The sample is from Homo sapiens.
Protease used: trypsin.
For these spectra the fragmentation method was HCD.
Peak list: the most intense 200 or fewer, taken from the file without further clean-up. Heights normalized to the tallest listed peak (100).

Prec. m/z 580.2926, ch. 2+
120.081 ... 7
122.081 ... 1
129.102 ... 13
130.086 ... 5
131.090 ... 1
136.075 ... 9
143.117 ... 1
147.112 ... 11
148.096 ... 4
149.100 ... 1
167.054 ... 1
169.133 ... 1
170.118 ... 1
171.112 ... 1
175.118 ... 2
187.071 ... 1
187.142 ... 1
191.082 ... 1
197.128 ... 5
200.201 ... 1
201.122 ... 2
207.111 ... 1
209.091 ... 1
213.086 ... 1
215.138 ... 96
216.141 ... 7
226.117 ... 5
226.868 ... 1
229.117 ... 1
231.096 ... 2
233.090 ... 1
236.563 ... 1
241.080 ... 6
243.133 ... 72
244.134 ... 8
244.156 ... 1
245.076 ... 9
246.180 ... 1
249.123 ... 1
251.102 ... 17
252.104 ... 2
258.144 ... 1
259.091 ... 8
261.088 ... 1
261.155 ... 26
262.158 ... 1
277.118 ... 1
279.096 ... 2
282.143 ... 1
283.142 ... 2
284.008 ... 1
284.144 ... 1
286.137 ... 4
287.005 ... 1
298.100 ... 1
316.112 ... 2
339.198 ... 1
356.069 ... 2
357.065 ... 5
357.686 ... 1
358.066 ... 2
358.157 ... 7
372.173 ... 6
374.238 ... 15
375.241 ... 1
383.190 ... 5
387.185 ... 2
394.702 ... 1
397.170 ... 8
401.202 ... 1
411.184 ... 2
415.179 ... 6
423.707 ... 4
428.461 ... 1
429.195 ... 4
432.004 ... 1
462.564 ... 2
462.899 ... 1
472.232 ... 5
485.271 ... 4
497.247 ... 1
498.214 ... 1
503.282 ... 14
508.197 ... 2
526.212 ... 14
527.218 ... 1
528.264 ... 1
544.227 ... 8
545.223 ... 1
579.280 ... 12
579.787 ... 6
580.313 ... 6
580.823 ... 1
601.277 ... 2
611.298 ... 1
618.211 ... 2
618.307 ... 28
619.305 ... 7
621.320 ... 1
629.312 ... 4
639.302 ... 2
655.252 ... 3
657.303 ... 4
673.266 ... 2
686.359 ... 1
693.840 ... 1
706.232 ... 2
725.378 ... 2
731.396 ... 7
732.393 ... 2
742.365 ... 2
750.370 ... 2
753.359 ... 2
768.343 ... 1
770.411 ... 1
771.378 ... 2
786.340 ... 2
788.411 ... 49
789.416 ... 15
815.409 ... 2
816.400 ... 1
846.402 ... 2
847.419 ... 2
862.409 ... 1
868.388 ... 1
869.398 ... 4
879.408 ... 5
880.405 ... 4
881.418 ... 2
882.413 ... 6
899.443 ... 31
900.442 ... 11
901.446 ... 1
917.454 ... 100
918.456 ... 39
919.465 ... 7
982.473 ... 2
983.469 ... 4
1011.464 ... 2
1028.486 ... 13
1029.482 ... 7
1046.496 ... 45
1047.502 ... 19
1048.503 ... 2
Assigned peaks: 147.112: y1 +K; 261.155: y2 +N; 374.238: y3 +I; 503.282: y4 +Q(deam); 618.307: y5 +D; 731.396: y6 +L; 788.411: y7 +G; 917.454: y8 +E; 1046.496: y9 +E; 243.133: b2 +IE; 372.173: b3 +E; 429.195: b4 +G; 657.303: b6 +LD; 129.102: y1-H2O; 130.086: y1-NH3; 485.271: y4-H2O; 601.277: y5-NH3; 357.686: y6-NH3 2+; 771.378: y7-NH3; 1028.486: y9-H2O; 411.184: b4-H2O; 639.302: b6-H2O; 768.343: b7-H2O; 882.413: b8-NH3; 215.138: a2; 401.202: a4; 629.312: a6; 143.117: GL-CO internal; 171.112: GL internal; 187.071: EG internal; 201.122: LD-CO internal; 229.117: LD internal; 231.096: EE-CO internal; 241.080: EE-H2O internal; 245.076: DQ(deam) internal; 259.091: EE internal; 286.137: GLD internal; 298.100: EEG-H2O internal; 316.112: EEG internal; 358.157: LDQ(deam) internal; 415.179: EGLD internal; 131.090: y1-NH3 iso1; 216.141: a2 iso1; 244.134: b2 iso1; 262.158: y2 iso1; 375.241: y3 iso1; 619.305: y5 iso1; 732.393: y6 iso1; 789.416: y7 iso1; 918.456: y8 iso1; 919.465: y8 iso2; 1029.482: y9-H2O iso1; 1047.502: y9 iso1; 1048.503: y9 iso2
Assignment: IEEGLDQ(deam)INK, confident, 98%
PTMs: deamidation on Q7
Elemental formula: C49H82N12O20
Mass error: -5.3 ppm
Explained intensity: 72%